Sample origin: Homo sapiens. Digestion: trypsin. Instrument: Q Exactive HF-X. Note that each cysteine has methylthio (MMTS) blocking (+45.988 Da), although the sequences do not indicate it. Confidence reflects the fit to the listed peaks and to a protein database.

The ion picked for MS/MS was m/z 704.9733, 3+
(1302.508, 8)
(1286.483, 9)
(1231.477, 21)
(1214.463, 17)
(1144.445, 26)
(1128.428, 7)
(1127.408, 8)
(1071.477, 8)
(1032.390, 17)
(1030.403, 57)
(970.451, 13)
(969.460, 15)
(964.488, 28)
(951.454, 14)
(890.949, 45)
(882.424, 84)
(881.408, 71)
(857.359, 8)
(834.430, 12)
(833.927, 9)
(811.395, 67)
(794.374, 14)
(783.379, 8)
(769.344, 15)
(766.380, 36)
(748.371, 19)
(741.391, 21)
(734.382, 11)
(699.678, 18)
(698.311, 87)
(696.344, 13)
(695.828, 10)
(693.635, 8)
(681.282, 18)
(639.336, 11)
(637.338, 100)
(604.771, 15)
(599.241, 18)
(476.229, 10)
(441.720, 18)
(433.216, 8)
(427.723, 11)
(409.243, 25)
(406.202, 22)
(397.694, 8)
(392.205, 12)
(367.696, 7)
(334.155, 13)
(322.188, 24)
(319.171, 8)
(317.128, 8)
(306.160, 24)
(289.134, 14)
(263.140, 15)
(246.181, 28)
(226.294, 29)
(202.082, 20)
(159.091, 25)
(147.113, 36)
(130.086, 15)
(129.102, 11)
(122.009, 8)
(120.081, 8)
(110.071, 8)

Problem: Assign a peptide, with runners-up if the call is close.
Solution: QAHLCVLASNCDEPMYVK 99%

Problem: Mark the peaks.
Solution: [(147.113, "y1"), (246.181, "y2"), (409.243, "y3"), (637.338, "y5"), (319.171, "y5^2"), (766.380, "y6"), (881.408, "y7"), (1030.403, "y8"), (1144.445, "y9"), (1231.477, "y10"), (1302.508, "y11"), (599.241, "b5"), (698.311, "b6"), (811.395, "b7"), (406.202, "b7^2"), (882.424, "b8"), (441.720, "b8^2"), (969.460, "b9"), (129.102, "y1-18"), (130.086, "y1-17"), (748.371, "y6-18"), (1127.408, "y9-17"), (1214.463, "y10-17"), (433.216, "b4-17"), (681.282, "b6-17"), (794.374, "b7-17"), (951.454, "b9-18"), (476.229, "b9-18^2"), (202.082, "int(SN)"), (263.140, "int(YV)"), (322.188, "int(AHL)"), (110.071, "immonium H")]

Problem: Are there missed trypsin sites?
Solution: None.

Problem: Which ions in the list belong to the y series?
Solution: y1, y2, y3, y5, y6, y7, y8, y9, y10 and y11.

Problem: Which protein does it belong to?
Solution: Small ribosomal subunit protein eS12 (RPS12, P25398), residues 46 to 63.

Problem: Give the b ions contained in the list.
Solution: b5, b6, b7, b8 and b9.